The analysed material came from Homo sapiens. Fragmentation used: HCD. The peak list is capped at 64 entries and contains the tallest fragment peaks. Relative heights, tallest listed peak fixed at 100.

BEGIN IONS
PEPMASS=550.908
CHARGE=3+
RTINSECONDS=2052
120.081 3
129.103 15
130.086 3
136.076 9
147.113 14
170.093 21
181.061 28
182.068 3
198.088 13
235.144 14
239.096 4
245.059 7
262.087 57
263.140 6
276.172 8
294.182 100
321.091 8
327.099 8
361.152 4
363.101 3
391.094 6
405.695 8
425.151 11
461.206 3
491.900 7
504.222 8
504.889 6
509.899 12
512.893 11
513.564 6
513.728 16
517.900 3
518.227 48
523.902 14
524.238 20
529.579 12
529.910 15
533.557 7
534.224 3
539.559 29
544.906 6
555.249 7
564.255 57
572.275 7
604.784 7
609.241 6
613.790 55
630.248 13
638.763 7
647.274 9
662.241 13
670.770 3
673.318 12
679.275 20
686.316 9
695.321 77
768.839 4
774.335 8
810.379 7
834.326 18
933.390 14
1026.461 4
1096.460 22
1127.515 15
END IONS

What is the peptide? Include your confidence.
NM(ox)YVTSEHTYDFK
Match confidence: 0.99

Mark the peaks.
120.081 -> F immonium | 129.103 -> y1-H2O | 130.086 -> y1-NH3 | 136.076 -> Y immonium | 147.113 -> y1 | 198.088 -> b2-CH4SO | 235.144 -> int(YV-CO) | 245.059 -> b2-NH3 | 262.087 -> b2 | 263.140 -> int(YV) | 276.172 -> y2-H2O | 294.182 -> y2 | 361.152 -> b3-CH4SO | 405.695 -> y6^2 | 425.151 -> b3 | 461.206 -> y7-H2O^2 | 512.893 -> y12^3 | 513.728 -> y8^2 | 529.579 -> precursor-CH4SO^3 | 529.910 -> precursor-CH4SO^3 13C | 544.906 -> precursor-H2O^3 | 555.249 -> y4-NH3 | 564.255 -> y9^2 | 572.275 -> y4 | 604.784 -> y10-H2O^2 | 613.790 -> y10^2 | 673.318 -> y5 | 679.275 -> b11^2 | 686.316 -> y11-H2O^2 | 695.321 -> y11^2 | 768.839 -> y12^2 | 810.379 -> y6 | 1026.461 -> y8